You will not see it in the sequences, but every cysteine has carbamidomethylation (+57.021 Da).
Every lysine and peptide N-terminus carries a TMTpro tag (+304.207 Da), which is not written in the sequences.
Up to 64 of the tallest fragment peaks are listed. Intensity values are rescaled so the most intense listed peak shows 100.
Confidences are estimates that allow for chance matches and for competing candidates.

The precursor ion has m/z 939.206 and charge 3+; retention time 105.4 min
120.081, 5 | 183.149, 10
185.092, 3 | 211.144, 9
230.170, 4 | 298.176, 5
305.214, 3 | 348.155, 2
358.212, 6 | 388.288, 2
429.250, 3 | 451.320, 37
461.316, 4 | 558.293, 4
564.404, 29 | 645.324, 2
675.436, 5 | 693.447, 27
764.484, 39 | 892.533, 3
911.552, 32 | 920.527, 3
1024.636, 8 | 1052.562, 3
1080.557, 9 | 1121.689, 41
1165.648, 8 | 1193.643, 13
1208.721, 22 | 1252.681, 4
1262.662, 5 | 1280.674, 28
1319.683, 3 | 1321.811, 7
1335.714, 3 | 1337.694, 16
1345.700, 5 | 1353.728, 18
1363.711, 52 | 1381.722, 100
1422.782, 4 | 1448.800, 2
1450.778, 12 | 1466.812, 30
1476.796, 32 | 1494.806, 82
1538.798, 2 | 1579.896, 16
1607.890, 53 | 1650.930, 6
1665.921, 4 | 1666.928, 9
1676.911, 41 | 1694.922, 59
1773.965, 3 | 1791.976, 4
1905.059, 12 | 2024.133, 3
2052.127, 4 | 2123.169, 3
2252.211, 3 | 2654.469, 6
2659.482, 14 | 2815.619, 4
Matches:
1. RPFSQCLSTIISPLFAELK, 99%
Mods: only the fixed ones
Formula: C117[13C]14H213N27[15N]4O34S
Calculated monoisotopic mass: 2814.5963 Da
Explained intensity: 92%
Organism: Rattus norvegicus
Observed mass: 2814.596 Da
Order not fixed by the main ion series: P2-S4
Annotation: Imm-F (120.081) | int. PL-CO (183.149) | int. SP (185.092) | int. PL (211.144) | int. ISP (298.176) | cleaved tag (305.214) | int. FAE (348.155) | int. PLF (358.212) | int. PLFA (429.250) | y1 (451.320) | b1 (461.316) | int. PLFAE (558.293) | y2 (564.404) | y3-H2O (675.436) | y3 (693.447) | y4 (764.484) | a5 (892.533) | y5 (911.552) | b5 (920.527) | y6 (1024.636) | a6 (1052.562) | b6 (1080.557) | y7 (1121.689) | a7 (1165.648) | b7 (1193.643) | y8 (1208.721) | a8 (1252.681) | b8-H2O (1262.662) | b8 (1280.674) | y9 (1321.811) | a9 (1353.728) | b9-H2O (1363.711) | b9 (1381.722) | a10 (1466.812) | b10-H2O (1476.796) | b10 (1494.806) | a11 (1579.896) | b11 (1607.890) | a12 (1666.928) | b12-H2O (1676.911) | b12 (1694.922) | b13-H2O (1773.965) | b13 (1791.976) | b14 (1905.059) | y15 (2024.133) | b15 (2052.127) | b16 (2123.169) | b17 (2252.211) | p (2815.619)

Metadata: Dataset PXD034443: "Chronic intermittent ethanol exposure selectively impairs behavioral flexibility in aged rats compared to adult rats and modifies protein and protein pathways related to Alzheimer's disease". Species: Rattus norvegicus. The sample: material: hippocampus; time: young adult (8 weeks old at start); tmt mix: ethanol gavage and water gavage rats; fraction: 1. The peptides result from digestion with trypsin. Data acquired on Q Exactive HF.